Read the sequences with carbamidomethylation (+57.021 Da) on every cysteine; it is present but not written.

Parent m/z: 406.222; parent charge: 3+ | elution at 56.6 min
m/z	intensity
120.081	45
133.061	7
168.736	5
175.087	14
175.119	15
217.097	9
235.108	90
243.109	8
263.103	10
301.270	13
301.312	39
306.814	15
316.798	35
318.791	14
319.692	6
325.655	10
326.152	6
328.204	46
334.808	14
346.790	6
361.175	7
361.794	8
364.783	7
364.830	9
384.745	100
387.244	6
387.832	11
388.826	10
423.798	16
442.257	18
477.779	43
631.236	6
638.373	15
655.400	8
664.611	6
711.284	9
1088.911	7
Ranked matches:
#1 DFADIPNLRR | 99%
Modifications: none | Theoretical neutral mass: 1215.6360 Da | Bond coverage: 5 of 9 | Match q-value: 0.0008 | Source protein: Mimecan (OGN, P20774) | Protein's organism: Homo sapiens | Observed mass: 1215.644 Da | Residues whose order the peaks leave open: D1-F2, P6-R9
Peak annotations:
120.081 immonium F
175.119 y1
235.108 a2
263.103 b2
319.692 y5-NH3(2+)
328.204 y5(2+)
384.745 y6(2+)
442.257 y7(2+)
477.779 y8(2+)
638.373 y5-NH3
655.400 y5

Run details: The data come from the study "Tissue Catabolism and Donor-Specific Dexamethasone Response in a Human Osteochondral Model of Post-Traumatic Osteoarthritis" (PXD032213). Biological source: Homo sapiens. The protease used was trypsin. The fragmentation method was HCD, and the measurements were made on Q Exactive HF-X.